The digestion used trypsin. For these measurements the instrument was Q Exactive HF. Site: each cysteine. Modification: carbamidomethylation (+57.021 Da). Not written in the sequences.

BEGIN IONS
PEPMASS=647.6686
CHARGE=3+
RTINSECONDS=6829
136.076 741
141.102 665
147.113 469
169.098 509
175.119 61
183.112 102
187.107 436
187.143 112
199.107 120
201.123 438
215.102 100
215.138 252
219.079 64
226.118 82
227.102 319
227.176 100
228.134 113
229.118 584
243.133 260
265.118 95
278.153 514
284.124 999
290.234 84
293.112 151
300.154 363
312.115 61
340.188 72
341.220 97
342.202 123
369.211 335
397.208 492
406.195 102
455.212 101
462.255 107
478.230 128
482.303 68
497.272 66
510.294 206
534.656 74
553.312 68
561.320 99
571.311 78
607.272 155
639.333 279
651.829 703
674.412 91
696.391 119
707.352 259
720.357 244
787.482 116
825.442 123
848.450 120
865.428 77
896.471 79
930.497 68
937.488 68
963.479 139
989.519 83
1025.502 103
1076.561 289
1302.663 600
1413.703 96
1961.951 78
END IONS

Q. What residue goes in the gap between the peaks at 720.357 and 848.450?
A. The separation is 128.093, consistent with lysine (K) at residue mass 128.095.

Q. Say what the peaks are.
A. 147.113: y1 +K | 278.153: y2 +M | 478.230: y4 +AE | 607.272: y5 +E | 720.357: y6 +I | 848.450: y7 +K | 963.479: y8 +D | 1076.561: y9 +L | 1302.663: y11 +PE | 651.829: y11++ | 169.098: b2 +PA | 284.124: b3 +D | 397.208: b4 +L | 510.294: b5 +L | 639.333: b6 +E | 865.428: b8 +PE | 1413.703: y12-H2O | 707.352: y12-H2O++ | 141.102: a2 | 369.211: a4 | 482.303: a5 | 199.107: EP-CO internal | 201.123: DL-CO internal | 215.138: LE-CO internal | 227.102: EP internal | 227.176: LL internal | 229.118: DL internal | 243.133: LE internal | 300.154: ADL internal | 340.188: LEP internal | 342.202: DLL internal | 455.212: PELD internal | 696.391: PELDKI internal

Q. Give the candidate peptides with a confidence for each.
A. PADLLEPELDKIEAEMK, almost certain

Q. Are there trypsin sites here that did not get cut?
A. 1, after K11.